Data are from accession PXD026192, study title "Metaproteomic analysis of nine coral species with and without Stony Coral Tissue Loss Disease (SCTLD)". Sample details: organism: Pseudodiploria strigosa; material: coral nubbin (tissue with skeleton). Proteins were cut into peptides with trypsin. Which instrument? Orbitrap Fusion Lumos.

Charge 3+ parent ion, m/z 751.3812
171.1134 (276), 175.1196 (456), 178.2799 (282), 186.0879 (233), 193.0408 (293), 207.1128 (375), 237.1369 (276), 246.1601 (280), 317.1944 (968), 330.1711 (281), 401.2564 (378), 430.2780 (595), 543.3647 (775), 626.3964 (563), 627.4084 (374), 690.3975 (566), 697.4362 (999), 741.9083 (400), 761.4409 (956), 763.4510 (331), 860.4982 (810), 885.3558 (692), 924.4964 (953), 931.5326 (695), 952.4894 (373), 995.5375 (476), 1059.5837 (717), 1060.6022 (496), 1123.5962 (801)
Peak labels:
y1 +R 175.1196
y2 +A 246.1601
y3 +A 317.1944
y4 +I 430.2780
y5 +L 543.3647
y6 +M[+15.9949] 690.3975
y7 +A 761.4409
y8 +Y 924.4964
y9 +A 995.5375
y11 +GA 1123.5962
y6-CH4SO 626.3964
y7-CH4SO 697.4362
y8-CH4SO 860.4982
y9-CH4SO 931.5326
b9-H2O 885.3558
LG internal 171.1134
Best hit: AAINSDEDSILGAAYAM[+15.9949]LIAAR 90%
Formula: C96H158N26O34S | Intensity explained: 69% | Bond coverage: 10 of 21 | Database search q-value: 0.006